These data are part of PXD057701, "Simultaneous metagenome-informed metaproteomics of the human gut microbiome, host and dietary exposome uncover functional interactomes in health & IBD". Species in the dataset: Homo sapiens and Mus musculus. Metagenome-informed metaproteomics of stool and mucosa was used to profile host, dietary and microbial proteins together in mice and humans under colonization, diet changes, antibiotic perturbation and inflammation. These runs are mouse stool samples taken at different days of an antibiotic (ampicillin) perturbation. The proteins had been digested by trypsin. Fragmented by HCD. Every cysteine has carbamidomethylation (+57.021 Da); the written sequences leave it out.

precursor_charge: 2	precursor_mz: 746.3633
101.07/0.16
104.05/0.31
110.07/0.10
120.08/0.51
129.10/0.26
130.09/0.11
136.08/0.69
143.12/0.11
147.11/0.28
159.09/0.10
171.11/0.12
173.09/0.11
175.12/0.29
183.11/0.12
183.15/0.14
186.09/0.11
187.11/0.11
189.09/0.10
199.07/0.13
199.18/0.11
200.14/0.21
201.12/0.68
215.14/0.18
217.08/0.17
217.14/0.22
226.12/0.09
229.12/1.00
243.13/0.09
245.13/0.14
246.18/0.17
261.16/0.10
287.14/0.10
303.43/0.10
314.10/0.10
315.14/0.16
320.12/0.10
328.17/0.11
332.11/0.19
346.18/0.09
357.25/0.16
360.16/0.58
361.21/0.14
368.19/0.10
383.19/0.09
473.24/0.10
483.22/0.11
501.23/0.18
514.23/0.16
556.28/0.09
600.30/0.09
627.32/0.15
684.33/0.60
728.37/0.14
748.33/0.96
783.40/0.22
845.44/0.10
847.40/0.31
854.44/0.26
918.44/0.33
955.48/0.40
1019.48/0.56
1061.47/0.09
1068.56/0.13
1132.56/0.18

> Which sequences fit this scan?
DIMLTAVPM[Oxidation]EEAR [0.99]

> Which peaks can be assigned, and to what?
175.12 y1, 748.33 y6, 847.40 y7, 918.44 y8, 1019.48 y9, 1132.56 y10, 229.12 b2, 360.16 b3, 473.24 b4, 684.33 y6-CH4SO, 783.40 y7-CH4SO, 854.44 y8-CH4SO, 955.48 y9-CH4SO, 501.23 y9-H2O^2, 556.28 b5-H2O, 627.32 b6-H2O, 201.12 a2, 143.12 int AV-CO, 171.11 int AV, 173.09 int TA, 215.14 int LT, 217.14 int IM-CO, 245.13 int IM, 328.17 int MLT-H2O, 346.18 int MLT, 104.05 imm M

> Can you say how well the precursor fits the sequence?
That is an error of +0.8 ppm, since the calculated m/z is 746.3627.

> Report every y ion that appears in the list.
y1, y6, y7, y8, y9 and y10.

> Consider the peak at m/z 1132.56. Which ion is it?
mz=1132.56; ion=y10; description=the last 10 residues (LTAVPMEEAR), charge 1+

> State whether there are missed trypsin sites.
None present.